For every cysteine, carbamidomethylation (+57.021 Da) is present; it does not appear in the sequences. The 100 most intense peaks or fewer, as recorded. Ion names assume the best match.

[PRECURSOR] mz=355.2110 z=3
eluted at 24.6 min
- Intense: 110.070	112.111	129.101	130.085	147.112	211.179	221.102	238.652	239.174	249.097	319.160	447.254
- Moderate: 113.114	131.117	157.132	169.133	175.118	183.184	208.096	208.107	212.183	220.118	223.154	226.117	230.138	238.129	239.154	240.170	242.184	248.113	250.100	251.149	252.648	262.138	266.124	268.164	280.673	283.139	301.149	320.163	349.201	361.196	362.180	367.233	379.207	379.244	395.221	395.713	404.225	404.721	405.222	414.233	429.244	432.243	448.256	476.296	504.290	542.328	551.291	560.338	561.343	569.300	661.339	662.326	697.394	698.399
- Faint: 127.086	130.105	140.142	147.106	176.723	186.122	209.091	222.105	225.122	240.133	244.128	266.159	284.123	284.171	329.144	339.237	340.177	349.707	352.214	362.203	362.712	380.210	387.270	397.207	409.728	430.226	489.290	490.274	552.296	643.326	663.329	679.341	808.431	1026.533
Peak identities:
- y1, 147.112
- y2, 262.138
- y3, 319.160
- y4, 447.254
- y5, 560.338
- y5++, 280.673
- y6, 697.394
- y6++, 349.201
- b2, 239.174
- b3, 367.233
- b4, 504.290
- b4++, 252.648
- y1-H2O, 129.101
- y1-NH3, 130.085
- y2-H2O, 244.128
- y3-H2O, 301.149
- y4-H2O, 429.244
- y4-NH3, 430.226
- y5-H2O, 542.328
- y7-NH3, 808.431
- y7-H2O++, 404.225
- y7-NH3++, 404.721
- a2, 211.179
- a3, 339.237
- a4, 476.296
- KG internal, 186.122
- HL-CO internal, 223.154
- QH-CO internal, 238.129
- LK internal, 242.184
- HL internal, 251.149
- QH internal, 266.124
- LQH internal, 379.207
- HLK internal, 379.244
- LKGD internal, 414.233
- H immonium, 110.070
- y1-H2O M+1, 130.105
- a2 M+1, 212.183
- y3 M+1, 320.163
- y6++ M+1, 349.707
- LQH internal M+1, 380.210
- y4 M+1, 448.256
- y5 M+1, 561.343
- y6 M+1, 698.399
Possible identities:
#1 [+26.0157]-VLQHLKGDK (90%)
Intensity explained: 59%; Cleavages seen: 7 of 8; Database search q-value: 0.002; From protein: Large ribosomal subunit protein bL21 (rplU, A5FJP5); Location: 63-71; Neutral mass: 1062.611 Da

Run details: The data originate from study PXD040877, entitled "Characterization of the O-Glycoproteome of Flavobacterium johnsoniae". Taxon: Flavobacterium johnsoniae UW101. The sample: strain: UW101; material: soluble fraction; extract: SDS-PAGE gel bands, trypsin digest. The peptides result from digestion with trypsin. The measurements were made on Orbitrap Fusion Lumos.